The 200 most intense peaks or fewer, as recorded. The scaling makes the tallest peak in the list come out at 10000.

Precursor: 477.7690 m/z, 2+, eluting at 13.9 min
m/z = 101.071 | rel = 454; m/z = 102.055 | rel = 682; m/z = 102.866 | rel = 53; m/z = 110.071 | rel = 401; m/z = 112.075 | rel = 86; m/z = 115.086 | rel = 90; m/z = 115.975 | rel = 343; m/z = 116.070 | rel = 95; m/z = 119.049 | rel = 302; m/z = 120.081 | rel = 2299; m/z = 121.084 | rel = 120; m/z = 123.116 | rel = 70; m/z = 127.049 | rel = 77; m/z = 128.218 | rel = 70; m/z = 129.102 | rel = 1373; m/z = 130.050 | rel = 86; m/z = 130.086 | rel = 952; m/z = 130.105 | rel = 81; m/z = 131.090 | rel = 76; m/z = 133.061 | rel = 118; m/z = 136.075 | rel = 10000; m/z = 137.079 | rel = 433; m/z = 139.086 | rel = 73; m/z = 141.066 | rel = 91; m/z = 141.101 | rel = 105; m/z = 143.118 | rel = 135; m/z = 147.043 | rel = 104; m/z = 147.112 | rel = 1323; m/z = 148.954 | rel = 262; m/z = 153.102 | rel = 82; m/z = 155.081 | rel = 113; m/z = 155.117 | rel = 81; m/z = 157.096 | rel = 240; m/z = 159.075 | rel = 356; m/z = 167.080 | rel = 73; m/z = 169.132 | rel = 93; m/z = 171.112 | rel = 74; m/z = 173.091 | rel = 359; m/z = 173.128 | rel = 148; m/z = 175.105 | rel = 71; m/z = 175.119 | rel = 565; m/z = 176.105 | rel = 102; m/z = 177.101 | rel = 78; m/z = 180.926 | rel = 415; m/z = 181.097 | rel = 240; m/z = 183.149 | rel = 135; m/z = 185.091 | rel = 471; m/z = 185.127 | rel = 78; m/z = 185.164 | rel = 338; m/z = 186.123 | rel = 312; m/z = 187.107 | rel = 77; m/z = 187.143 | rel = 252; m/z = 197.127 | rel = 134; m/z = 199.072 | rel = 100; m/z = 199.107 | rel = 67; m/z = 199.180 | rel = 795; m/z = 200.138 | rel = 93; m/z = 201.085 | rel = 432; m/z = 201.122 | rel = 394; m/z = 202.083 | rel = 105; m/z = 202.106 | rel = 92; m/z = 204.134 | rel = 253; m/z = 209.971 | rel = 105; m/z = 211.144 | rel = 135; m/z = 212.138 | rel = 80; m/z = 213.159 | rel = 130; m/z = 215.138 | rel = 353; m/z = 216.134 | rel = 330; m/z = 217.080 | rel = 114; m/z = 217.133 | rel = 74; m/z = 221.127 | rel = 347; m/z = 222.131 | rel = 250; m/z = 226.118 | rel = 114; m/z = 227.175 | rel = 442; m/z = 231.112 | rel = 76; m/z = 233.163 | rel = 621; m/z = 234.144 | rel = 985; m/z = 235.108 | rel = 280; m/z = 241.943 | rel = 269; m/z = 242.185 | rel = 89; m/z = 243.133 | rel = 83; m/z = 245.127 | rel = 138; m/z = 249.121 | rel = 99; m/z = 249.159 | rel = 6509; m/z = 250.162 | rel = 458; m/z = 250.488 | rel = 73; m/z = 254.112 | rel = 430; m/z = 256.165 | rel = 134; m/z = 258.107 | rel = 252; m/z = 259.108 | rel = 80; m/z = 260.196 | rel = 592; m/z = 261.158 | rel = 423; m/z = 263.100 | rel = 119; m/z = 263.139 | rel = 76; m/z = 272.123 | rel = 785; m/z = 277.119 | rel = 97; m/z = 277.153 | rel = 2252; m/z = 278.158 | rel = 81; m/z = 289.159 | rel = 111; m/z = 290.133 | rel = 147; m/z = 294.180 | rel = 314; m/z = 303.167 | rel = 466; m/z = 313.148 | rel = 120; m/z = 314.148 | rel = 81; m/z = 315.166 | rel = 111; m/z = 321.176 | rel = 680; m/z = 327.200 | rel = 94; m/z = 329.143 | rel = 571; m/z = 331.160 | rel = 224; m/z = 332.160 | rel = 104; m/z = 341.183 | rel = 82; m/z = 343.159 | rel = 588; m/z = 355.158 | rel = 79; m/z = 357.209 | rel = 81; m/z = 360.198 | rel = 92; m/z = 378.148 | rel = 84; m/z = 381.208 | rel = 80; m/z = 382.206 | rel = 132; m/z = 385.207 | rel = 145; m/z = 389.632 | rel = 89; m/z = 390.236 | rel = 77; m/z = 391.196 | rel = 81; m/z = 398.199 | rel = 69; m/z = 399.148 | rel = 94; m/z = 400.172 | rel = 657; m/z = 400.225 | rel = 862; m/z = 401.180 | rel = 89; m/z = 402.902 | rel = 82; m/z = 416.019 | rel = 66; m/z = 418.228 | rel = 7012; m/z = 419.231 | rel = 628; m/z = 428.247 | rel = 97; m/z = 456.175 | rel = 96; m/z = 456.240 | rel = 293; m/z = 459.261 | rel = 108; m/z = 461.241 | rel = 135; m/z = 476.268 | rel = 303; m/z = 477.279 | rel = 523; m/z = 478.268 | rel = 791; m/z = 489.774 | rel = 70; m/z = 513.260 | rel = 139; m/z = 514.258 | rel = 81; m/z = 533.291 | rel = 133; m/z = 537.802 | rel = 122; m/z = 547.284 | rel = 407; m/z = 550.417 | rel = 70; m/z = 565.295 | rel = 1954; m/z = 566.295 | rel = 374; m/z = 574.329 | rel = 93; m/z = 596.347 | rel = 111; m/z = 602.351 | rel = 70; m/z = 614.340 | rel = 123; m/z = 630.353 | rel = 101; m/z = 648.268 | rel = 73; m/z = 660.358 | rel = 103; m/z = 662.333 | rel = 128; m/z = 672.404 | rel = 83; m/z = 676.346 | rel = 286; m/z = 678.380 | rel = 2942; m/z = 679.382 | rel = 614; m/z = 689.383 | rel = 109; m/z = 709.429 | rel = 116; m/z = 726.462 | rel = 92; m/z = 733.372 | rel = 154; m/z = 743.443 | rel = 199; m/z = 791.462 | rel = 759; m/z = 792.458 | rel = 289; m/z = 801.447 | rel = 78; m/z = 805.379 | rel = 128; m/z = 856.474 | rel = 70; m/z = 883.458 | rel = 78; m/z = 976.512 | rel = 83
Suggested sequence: YLLFPSSK (99%)
Monoisotopic mass: 953.5222 Da; Error: +1.3 ppm; Explained intensity: 67%; Species: Dictyostelium discoideum; Neutral mass: 953.523 Da
Assignments:
136.075: imm(Y)
418.228: y4
249.159: a2
678.380: y6
120.081: imm(F)
277.153: b2
565.295: y5
129.102: y1-18
147.112: y1
234.144: y2
130.086: y1-17
199.180: internal-LL-28
272.123: internal-PSS
791.462: y7
321.176: y3
419.231: y4+i
233.163: internal-LF-28
679.382: y6+i
185.091: internal-PS
303.167: y3-18
250.162: a2+i
227.175: internal-LL
137.079: imm(Y)+i
254.112: internal-PSS-18
261.158: internal-LF
547.284: y5-18
566.295: y5+i
216.134: y2-18
157.096: internal-PS-28
245.127: internal-FP
121.084: imm(F)+i
332.160: internal-FPS
278.158: b2+i
130.105: y1-18+i
314.148: internal-FPS-18
390.236: b3
131.090: y1-17+i
217.133: internal-FP-28
167.080: internal-PS-18

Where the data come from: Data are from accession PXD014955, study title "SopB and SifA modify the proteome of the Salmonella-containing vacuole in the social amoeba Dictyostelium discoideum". Species listed for the study: Dictyostelium discoideum and Salmonella enterica subsp. enterica serovar Typhimurium str. 14028S. Sample details: fraction: gel slice 3. The proteins had been digested by trypsin. Instrument = Q Exactive; fragmentation = HCD.